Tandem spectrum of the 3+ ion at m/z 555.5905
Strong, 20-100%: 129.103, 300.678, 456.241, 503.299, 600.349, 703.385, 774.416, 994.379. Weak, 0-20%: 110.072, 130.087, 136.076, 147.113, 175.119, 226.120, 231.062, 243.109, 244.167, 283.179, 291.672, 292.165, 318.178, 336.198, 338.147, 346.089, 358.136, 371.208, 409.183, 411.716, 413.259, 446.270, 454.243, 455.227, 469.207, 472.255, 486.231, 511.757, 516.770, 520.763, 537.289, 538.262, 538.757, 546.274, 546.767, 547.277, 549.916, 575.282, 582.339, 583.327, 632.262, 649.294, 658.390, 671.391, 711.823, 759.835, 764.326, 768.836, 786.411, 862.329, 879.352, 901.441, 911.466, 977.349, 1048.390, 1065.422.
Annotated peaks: y1+ +K 147.11, y3+ +GN 318.18, y4+ +K 446.27, y5+ +G 503.30, y6+ +P 600.35, y6++ 300.68, y7+ +A 671.39, y7++ 336.20, y8+ +D 786.41, y9+ +D 901.44, y13++ 711.82, y14++ +N 768.84, b3+ +KNQ 371.21, b4+ +D 486.23, b5+ +Y 649.29, b6+ +D 764.33, b7+ +D 879.35, b8+ +D 994.38, b9+ +A 1065.42, b14++ 759.84, y1-H2O+ 129.10, y1-NH3+ 130.09, y6-NH3+ 583.33, y6-NH3++ 292.17, b2-NH3+ 226.12, b4-NH3+ 469.21, b5-NH3+ 632.26, b7-NH3+ 862.33, b8-NH3+ 977.35, b9-NH3+ 1048.39, precursor-NH3+++ 549.92, int(DD) 231.06, int(NQ) 243.11, int(PGK) 283.18, int(DDD) 346.09, int(NQD) 358.14, int(PGKGN) 454.24, immonium Y 136.08
Rank 1: KNQDYDDDAPGKGNK
P(correct): 0.99
Chemical formula: C68H105N21O28 | Matched intensity: 62% | Cleavages seen: 13 of 14 | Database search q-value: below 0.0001 | Protein match: Uncharacterized protein (DVU_3117, Q726J0) | Neutral mass: 1663.750 Da | Order taken from the database: G13-N14

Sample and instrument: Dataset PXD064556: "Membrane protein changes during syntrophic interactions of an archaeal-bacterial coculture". Species listed for the study: Nitratidesulfovibrio vulgaris str. Hildenborough and Methanococcus maripaludis S2. The protease used was trypsin. Fragmentation: HCD; instrument: Orbitrap Exploris 480.